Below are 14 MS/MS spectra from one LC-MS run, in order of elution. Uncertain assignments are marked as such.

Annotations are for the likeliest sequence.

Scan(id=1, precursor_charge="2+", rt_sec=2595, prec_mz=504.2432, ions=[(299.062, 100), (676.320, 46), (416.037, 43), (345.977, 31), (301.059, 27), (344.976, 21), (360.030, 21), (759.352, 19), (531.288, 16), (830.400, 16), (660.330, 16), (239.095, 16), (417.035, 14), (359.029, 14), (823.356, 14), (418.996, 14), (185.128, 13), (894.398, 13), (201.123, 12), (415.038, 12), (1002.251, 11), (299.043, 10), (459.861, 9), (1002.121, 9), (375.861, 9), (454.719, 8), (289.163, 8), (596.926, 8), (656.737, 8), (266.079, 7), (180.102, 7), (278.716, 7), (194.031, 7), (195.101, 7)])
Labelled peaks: 289.163 [y2], 531.288 [y4], 660.330 [y5], 894.398 [y7], 201.123 [b2], 830.400 [y7-CH4SO]
Suggested sequence: ISM[Oxidation]ELENR [probable]
Modifications: oxidation on M3 | Molecular formula: C40H70N12O16S | Intensity explained: 14% | Taxon: Chlorobaculum tepidum | Order not shown by the fragments: L5-E6, N7-R8

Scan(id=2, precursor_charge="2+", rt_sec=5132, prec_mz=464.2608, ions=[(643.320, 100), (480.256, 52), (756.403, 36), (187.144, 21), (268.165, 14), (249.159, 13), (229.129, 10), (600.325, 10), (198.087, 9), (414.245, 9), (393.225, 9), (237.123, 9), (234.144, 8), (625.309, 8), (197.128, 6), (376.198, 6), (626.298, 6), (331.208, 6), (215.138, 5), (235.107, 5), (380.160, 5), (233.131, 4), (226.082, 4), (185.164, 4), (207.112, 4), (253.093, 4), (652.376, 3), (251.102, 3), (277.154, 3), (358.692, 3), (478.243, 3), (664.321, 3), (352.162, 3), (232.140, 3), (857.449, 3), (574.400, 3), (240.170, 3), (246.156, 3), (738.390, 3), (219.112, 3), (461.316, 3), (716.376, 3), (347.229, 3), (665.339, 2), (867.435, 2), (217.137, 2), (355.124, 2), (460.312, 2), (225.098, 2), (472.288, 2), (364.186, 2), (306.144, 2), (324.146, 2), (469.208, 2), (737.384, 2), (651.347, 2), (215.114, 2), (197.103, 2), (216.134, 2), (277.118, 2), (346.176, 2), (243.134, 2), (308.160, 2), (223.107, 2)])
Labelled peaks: 251.102 [b2], 469.208 [b4], 625.309 [b5], 380.160 [b3-H2O], 223.107 [a2]
Suggested sequence: YSFARKR [outside chance]

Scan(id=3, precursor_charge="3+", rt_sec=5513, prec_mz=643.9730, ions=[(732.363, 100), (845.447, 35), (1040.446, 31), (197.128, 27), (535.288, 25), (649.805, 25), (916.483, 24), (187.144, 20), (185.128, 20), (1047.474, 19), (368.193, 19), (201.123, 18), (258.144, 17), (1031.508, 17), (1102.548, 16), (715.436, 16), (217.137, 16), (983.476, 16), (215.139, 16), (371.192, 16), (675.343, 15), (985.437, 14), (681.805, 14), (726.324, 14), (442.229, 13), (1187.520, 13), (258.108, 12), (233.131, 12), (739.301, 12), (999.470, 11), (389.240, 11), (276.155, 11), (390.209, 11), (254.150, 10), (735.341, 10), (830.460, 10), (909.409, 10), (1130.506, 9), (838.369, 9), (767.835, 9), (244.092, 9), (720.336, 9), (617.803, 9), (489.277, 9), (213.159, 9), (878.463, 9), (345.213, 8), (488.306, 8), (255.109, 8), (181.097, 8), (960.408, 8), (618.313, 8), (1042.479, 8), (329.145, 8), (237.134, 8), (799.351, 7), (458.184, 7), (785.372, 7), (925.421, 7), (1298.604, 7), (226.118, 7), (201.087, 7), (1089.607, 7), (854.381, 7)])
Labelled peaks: 535.288 [y5], 1047.474 [y9], 681.805 [y12++], 201.123 [b2], 785.372 [y7-H2O], 983.476 [y9-CH4SO], 1130.506 [y10-CH4SO], 1298.604 [y12-CH4SO], 649.805 [y12-CH4SO++], 916.483 [b10-CH4SO]
Suggested sequence: VTPVGNPAM[Oxidation]PM[Oxidation]HMPFGSK [uncertain] / VTPVGNPAM[Oxidation]PMHM[Oxidation]PFGSK [outside chance]
The peaks do not settle the modification site.

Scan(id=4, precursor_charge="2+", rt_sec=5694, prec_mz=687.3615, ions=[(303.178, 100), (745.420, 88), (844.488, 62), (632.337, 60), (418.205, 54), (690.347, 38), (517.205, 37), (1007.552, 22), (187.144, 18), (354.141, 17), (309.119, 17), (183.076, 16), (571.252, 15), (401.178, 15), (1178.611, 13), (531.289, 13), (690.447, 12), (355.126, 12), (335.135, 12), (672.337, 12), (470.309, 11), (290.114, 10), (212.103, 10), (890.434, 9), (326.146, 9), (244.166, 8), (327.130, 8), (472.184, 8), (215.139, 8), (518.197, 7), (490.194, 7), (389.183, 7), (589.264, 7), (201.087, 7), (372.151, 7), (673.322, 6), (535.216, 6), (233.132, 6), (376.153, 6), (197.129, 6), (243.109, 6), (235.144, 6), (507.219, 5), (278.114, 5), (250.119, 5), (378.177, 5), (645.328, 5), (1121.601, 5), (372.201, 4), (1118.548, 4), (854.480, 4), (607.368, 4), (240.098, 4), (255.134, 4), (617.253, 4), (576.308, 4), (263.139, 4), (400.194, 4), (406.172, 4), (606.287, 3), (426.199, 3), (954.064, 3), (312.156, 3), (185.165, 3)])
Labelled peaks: -
Suggested sequence: not identified

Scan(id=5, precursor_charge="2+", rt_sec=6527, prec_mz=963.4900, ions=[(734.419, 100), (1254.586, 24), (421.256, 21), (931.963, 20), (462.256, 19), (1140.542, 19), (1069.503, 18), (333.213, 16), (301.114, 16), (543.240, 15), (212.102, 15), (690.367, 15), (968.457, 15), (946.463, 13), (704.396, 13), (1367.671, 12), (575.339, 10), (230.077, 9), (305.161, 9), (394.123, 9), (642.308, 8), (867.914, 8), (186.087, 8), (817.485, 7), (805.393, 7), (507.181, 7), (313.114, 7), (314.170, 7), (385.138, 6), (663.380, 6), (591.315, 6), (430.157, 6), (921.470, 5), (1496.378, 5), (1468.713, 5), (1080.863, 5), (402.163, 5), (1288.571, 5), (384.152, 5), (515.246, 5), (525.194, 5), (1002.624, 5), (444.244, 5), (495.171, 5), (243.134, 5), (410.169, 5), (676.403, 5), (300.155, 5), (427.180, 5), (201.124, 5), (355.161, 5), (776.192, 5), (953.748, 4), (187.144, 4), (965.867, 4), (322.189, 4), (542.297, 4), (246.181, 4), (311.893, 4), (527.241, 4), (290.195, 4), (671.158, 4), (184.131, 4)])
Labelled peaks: -
Suggested sequence: none found

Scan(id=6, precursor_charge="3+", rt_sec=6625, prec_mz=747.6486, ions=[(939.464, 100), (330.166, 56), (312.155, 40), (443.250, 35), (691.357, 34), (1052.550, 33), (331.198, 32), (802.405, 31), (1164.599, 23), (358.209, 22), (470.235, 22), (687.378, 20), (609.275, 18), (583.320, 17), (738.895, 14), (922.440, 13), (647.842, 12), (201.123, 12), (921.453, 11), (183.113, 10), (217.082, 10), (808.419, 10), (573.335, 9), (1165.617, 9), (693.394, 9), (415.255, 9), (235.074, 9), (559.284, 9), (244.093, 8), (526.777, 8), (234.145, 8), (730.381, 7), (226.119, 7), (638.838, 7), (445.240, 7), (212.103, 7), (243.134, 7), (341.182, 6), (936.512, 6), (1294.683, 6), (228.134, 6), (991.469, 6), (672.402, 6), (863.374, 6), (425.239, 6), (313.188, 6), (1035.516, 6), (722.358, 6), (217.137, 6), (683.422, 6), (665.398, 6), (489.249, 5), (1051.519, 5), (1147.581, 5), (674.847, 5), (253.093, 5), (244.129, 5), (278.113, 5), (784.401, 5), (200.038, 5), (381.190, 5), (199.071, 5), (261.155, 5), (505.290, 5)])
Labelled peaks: 261.155 [y2], 358.209 [y3], 489.249 [y4], 863.374 [y7], 991.469 [y8], 235.074 [b2], 244.129 [y2-NH3], 341.182 [y3-NH3]
Suggested sequence: SM[Oxidation]M[Oxidation]DTVYNEFKDMQMPNK [probable]
Modifications: oxidation on M2 and oxidation on M3 | Molecular formula: C93H145N23O33S4 | Intensity explained: 8% | Taxon: Chlorobaculum tepidum | Order not shown by the fragments: S1-M2, M3-F10, D12-Q14, N17-K18

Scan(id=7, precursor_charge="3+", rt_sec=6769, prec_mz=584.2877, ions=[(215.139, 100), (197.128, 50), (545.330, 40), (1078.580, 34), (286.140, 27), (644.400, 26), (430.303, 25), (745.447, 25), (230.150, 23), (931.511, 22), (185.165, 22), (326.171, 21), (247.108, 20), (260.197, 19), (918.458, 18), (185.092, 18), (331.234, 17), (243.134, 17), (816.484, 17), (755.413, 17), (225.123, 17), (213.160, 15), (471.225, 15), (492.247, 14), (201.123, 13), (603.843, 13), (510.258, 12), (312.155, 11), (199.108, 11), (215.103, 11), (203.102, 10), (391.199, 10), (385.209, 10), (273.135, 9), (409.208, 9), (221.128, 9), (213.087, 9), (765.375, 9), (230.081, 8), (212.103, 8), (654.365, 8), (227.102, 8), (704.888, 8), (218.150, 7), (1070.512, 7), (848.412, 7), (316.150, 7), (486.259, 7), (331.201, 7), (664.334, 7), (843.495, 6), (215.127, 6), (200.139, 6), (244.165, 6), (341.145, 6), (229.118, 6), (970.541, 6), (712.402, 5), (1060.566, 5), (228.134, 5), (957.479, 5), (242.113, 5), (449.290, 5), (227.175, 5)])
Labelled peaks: -
Suggested sequence: not identified
Seems to contain ions of: EITTTKFDATVDVAIK (3+), giving 243.134 [b2], 260.197 [y2], 331.234 [y3], 430.303 [y4], 545.330 [y5], 644.400 [y6], 745.447 [y7], 816.484 [y8], 931.511 [y9], 1078.580 [y10]

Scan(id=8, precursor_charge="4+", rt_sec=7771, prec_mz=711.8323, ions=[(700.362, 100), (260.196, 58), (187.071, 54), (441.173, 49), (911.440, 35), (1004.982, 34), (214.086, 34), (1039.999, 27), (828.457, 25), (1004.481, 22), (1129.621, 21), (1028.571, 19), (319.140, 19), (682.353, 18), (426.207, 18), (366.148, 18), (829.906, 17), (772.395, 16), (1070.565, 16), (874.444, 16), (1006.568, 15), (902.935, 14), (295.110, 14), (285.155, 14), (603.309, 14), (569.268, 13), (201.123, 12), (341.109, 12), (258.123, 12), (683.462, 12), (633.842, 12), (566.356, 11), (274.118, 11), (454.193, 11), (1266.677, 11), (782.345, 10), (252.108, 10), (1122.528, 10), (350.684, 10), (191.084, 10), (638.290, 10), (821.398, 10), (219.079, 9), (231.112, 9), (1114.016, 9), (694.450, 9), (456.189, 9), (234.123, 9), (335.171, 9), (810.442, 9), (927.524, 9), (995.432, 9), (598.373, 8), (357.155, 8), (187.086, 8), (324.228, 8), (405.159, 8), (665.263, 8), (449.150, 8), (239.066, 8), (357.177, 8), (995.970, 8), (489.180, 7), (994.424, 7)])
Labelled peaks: -
Suggested sequence: unknown
Seems to contain ions of: GEIGNFM[Oxidation]AWYDYNHTTVKPGGNDIK (4+), giving 187.071 [b2], 260.196 [y2], 357.177 [b4], 603.309 [y6], 700.362 [y7], 828.457 [y8], 927.524 [y9], 1028.571 [y10], 1129.621 [y11], 1266.677 [y12]

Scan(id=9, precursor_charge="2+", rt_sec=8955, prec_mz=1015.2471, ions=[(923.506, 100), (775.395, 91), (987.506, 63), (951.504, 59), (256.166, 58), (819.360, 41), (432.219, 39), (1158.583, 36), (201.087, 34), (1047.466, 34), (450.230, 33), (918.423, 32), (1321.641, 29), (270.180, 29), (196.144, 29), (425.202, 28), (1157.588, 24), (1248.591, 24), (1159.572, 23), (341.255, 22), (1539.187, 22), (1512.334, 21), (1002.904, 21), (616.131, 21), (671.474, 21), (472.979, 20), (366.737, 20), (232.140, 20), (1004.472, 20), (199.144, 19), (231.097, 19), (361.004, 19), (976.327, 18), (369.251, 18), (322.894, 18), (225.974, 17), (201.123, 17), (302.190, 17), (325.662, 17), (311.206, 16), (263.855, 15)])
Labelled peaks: -
Suggested sequence: no confident match

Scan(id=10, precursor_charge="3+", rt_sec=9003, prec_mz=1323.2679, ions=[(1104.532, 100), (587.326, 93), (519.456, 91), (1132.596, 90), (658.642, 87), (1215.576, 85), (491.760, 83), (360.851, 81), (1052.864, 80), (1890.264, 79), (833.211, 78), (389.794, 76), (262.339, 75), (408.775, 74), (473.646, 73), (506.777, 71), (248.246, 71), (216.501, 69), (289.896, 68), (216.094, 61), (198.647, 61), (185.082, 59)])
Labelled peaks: -
Suggested sequence: unknown

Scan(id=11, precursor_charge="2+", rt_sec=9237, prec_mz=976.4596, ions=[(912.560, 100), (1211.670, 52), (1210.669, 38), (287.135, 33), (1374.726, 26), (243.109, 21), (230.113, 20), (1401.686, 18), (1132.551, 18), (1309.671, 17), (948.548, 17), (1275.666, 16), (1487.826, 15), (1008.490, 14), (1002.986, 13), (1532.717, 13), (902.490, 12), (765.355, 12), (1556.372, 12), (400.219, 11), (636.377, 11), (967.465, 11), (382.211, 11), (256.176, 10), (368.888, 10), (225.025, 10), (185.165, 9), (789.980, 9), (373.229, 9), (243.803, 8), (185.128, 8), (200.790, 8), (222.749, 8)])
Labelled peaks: 902.490 [y8], 1132.551 [y10], 243.109 [b2], 256.176 [y2-H2O], 1401.686 [y13-CH4SO], 1532.717 [y14-CH4SO], 967.465 [p-H2O++]
Suggested sequence: QNIMSM[Oxidation]VDDIEDLTGVR [outside chance] / QNIM[Oxidation]SMVDDIEDLTGVR [outside chance]
The peaks do not settle the modification site.

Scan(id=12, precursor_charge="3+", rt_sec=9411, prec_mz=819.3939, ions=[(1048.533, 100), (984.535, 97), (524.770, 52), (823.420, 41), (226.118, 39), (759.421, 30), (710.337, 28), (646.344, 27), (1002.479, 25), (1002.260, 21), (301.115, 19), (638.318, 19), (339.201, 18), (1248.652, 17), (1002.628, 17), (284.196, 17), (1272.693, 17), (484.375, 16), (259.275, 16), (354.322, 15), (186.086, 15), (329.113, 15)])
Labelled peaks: 710.337 [y6], 823.420 [y7], 1048.533 [y9], 524.770 [y9++], 1248.652 [y11], 646.344 [y6-CH4SO], 759.421 [y7-CH4SO], 984.535 [y9-CH4SO], 301.115 [internal DGQ], 339.201 [internal LPQ]
Suggested sequence: MASIDGQVFGSDSLPQLSEM[Oxidation]LSK [uncertain]

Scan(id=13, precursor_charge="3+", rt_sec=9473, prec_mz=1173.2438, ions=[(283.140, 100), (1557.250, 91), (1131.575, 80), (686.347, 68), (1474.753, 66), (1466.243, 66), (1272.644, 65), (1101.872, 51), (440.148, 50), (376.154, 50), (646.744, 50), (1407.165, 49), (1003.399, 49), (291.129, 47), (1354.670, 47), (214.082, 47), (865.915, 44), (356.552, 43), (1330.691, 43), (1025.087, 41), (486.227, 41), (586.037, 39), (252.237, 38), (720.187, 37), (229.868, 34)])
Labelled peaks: -
Suggested sequence: no peptide assigned

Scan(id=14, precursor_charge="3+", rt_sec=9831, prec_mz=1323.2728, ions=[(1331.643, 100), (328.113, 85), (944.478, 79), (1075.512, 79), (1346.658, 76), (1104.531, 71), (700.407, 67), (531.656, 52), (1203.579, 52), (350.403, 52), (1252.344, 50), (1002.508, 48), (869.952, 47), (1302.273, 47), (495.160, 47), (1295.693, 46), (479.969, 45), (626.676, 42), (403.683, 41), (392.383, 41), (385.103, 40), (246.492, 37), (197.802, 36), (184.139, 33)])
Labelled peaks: 700.407 [y6], 944.478 [y8], 1075.512 [y9], 1203.579 [y10], 1331.643 [y11], 1104.531 [b9], 1346.658 [b11], 328.113 [internal PDD]
Suggested sequence: ELIAENRYDEISEEMM[Oxidation]PDDVLQQQMEDLGQQVR [outside chance] / ELIAENRYDEISEEM[Oxidation]MPDDVLQQQMEDLGQQVR [outside chance]
The peaks do not settle the modification site.

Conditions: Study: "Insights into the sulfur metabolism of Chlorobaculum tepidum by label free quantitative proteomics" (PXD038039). The specimen is from Chlorobaculum tepidum TLS. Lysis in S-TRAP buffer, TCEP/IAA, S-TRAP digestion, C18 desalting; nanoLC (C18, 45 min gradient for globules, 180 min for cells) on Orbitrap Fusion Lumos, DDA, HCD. Sample details: material: whole cell lysate; time: 20 hours post incubation. Digest: trypsin. Acquired with HCD fragmentation.